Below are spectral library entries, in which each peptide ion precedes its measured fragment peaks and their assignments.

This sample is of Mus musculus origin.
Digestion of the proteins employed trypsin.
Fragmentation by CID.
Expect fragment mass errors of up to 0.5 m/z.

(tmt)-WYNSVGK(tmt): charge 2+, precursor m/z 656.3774
230.20	82	?
376.24	63	y1
377.19	20	y1 iso1
388.21	39	a1
416.22	119	b1
433.27	140	y2
447.15	17	?
504.16	24	?
532.29	52	y3
551.06	25	a2
579.11	92	b2
580.14	17	b2 iso1
581.79	78	?
598.02	113	?
601.27	20	y4-H2O
604.02	999	?
605.07	20	?
610.35	36	?
619.21	69	y4
620.68	33	?
621.43	37	?
624.01	34	?
625.76	32	?
629.96	84	?
631.38	23	?
632.28	18	?
633.35	18	?
634.46	22	?
635.36	32	?
638.51	29	?
641.69	114	?
644.35	59	?
645.59	17	?
647.54	373	parent-H2O^2
648.77	30	?
649.44	18	?
650.25	22	?
690.22	20	?
693.24	63	b3
694.25	17	b3 iso1
709.83	17	?
715.96	24	?
732.01	31	?
733.26	125	y5
734.29	24	y5 iso1
735.59	43	?
751.94	18	?
780.17	42	b4
781.05	17	b4 iso1
804.40	20	?
805.18	22	?
851.36	20	?
879.29	76	?
896.26	212	y6
897.56	21	?
906.07	17	?
936.26	39	b6
954.22	23	?
1082.48	70	?
1153.38	63	?
1154.38	135	?
1155.41	90	?
1156.33	73	?
1157.42	115	?
Estimated confidence: 99%

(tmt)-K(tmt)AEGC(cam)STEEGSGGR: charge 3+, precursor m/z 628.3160
230.11	47	?
272.09	25	y3-NH3
280.23	36	?
294.21	50	b1^2
315.57	41	?
329.83	44	b2^2
380.18	109	?
394.22	365	b3^2
416.12	25	y5-NH3
422.75	68	b4^2
433.13	305	y5
434.07	40	y5 iso1
457.20	32	?
488.72	129	?
502.76	173	b5^2
532.18	68	?
544.08	30	y6-H2O
546.08	144	b6^2
562.08	226	y6
574.67	41	?
582.69	55	?
587.52	112	b1 or b7-H2O^2
592.00	53	?
596.67	171	b7^2
597.85	142	?
600.12	50	?
608.15	29	?
610.33	55	?
612.05	41	?
613.28	142	y12^2
614.14	70	?
615.73	26	?
616.35	145	?
618.30	63	?
622.27	752	parent-H2O^3
647.25	89	?
652.20	51	?
661.22	465	b8^2
691.12	79	y7
711.65	55	?
716.72	25	?
725.76	634	b9^2
745.20	30	?
754.28	164	b10^2
783.64	46	?
787.28	28	b3
788.63	70	?
792.15	90	y8
797.78	129	b11^2
817.19	33	?
817.87	27	?
826.15	124	b12^2
827.28	134	b4-NH3
845.76	32	?
854.59	276	b13^2
855.78	119	?
863.08	790	?
864.35	999	?
879.01	137	?
879.96	29	?
1039.15	26	y10
1096.30	188	y11
1225.22	27	y12
1296.34	35	y13
Estimated confidence: 99%

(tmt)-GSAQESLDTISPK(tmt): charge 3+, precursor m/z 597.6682
230.15	35	?
237.22	24	?
280.74	24	?
329.21	25	?
330.24	41	?
376.18	71	y1
377.15	40	?
442.70	54	?
465.37	32	?
473.27	531	y2
532.85	36	?
534.32	40	?
535.85	100	?
537.40	30	?
543.32	29	?
544.55	112	?
545.29	84	y8^2 or a4
550.72	57	?
558.27	25	?
560.00	999	b9^2
561.00	130	?
561.84	24	?
562.47	38	?
569.79	25	?
571.14	246	?
574.63	38	?
575.48	102	?
576.33	41	?
577.85	38	?
579.45	37	?
580.46	56	?
582.97	26	?
583.89	44	?
585.73	44	?
588.37	41	?
589.43	39	?
591.41	544	parent-H2O^3
592.21	78	?
593.19	56	?
606.57	26	?
607.25	902	b10-H2O^2
608.43	36	?
616.15	510	b10^2
618.31	31	?
642.26	25	?
649.44	23	?
650.93	80	b11-H2O^2
659.73	925	b11^2
664.57	41	?
673.19	38	?
679.52	28	?
701.03	40	?
774.27	26	y5
805.07	27	?
816.26	24	?
817.24	37	?
818.17	53	?
858.13	24	?
865.19	58	?
866.17	38	?
964.45	26	?
1036.44	32	?
1038.25	25	?
1100.39	37	?
Estimated confidence: 99%